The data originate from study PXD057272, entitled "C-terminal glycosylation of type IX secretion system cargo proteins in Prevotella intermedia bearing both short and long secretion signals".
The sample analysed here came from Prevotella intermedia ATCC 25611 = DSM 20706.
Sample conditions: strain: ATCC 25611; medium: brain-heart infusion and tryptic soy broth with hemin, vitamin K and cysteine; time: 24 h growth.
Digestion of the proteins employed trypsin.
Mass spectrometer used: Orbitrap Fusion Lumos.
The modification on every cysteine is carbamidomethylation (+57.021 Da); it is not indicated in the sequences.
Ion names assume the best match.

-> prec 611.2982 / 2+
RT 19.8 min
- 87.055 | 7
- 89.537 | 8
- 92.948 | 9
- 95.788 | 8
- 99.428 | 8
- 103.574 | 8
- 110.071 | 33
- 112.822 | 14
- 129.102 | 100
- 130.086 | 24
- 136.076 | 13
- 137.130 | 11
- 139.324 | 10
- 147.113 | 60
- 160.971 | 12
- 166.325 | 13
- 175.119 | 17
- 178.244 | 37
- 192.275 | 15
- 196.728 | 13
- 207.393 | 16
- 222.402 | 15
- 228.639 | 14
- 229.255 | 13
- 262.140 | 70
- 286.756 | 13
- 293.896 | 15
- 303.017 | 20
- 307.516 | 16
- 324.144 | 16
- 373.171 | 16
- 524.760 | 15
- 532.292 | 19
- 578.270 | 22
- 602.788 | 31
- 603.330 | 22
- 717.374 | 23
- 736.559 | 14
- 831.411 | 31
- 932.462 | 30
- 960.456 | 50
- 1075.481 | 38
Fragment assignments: 87.055 (immonium N) | 129.102 (y1-H2O+) | 130.086 (y1-NH3+) | 147.113 (y1+) | 262.140 (y2+) | 373.171 (y3-H2O+) | 532.292 (b4+) | 602.788 (precursor-NH3++) | 603.330 (b5+) | 717.374 (b6+) | 831.411 (b7+) | 932.462 (a8+) | 960.456 (b8+) | 1075.481 (b9+)
Interpretation: RVM(diox)LANNEDK, probability 0.85
Modified residues: dioxidation on M3 | Elemental formula: C48H84N16O19S | Theoretical neutral mass: 1220.5819 Da | Precursor error: -0.1 ppm | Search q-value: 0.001 | Order not shown by the fragments: R1-L4